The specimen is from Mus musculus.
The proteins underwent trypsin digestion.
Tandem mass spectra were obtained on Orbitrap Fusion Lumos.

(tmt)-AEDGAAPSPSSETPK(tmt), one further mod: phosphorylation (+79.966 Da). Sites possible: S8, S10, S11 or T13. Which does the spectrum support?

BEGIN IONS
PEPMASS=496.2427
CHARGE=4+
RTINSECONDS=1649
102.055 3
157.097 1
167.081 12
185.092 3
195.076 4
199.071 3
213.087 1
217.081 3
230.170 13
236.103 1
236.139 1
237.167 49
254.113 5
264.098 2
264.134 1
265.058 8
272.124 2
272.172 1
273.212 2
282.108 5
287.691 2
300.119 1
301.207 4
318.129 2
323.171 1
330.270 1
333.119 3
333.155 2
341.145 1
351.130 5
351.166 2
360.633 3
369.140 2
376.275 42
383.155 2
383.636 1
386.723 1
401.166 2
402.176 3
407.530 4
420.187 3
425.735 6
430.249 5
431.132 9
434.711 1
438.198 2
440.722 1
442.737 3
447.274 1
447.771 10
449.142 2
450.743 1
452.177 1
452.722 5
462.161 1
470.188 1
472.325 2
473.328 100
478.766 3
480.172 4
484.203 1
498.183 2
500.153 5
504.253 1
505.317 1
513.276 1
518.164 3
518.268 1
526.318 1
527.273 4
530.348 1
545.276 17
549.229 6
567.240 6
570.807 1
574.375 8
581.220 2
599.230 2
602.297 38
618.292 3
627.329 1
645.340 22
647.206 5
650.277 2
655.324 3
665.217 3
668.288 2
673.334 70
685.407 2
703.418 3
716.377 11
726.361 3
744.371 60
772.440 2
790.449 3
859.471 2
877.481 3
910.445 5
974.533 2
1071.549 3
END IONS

Fits S8, not S10: y6 at 877.481 and y7 at 974.533. The observation of y5 at 790.449, y6 at 877.481 and y7 at 974.533 is consistent with S8 and inconsistent with S11. ion(s): y3 at 574.375, y4 at 703.418 and y5 at 790.449 | fits: S8 | does not fit: T13. The site turns out to be S8: (tmt)-AEDGAAPS(ph)PSSETPK(tmt).

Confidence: very high, 98%
Fragment assignments:
m/z 376.275: y1 +K(tmt)
m/z 473.328: y2 +P
m/z 237.167: y2²⁺
m/z 574.375: y3 +T
m/z 287.691: y3²⁺
m/z 703.418: y4 +E
m/z 790.449: y5 +S
m/z 877.481: y6 +S
m/z 974.533: y7 +P
m/z 301.207: b1 +(tmt)-A
m/z 430.249: b2 +E
m/z 545.276: b3 +D
m/z 602.297: b4 +G
m/z 673.334: b5 +A
m/z 744.371: b6 +A
m/z 685.407: y4-H2O
m/z 772.440: y5-H2O
m/z 386.723: y5-H2O²⁺
m/z 859.471: y6-H2O
m/z 478.766: y7-H2O²⁺
m/z 570.807: y9-H3PO4²⁺
m/z 726.361: b6-H2O
m/z 910.445: b8-H3PO4
m/z 273.212: a1
m/z 645.340: a5
m/z 716.377: a6
m/z 157.097: int. PS-CO
m/z 167.081: int. PS-H2O
m/z 185.092: int. PS
m/z 199.071: int. SE-H2O
m/z 217.081: int. SE
m/z 254.113: int. PSS-H2O
m/z 265.058: int. PS(ph)
m/z 272.124: int. PSS
m/z 300.119: int. SET-H2O
m/z 318.129: int. SET
m/z 401.166: int. PSSE
m/z 449.142: int. PS(ph)PS
m/z 665.217: int. PS(ph)PSSE
m/z 102.055: Imm-E
m/z 230.170: tag ion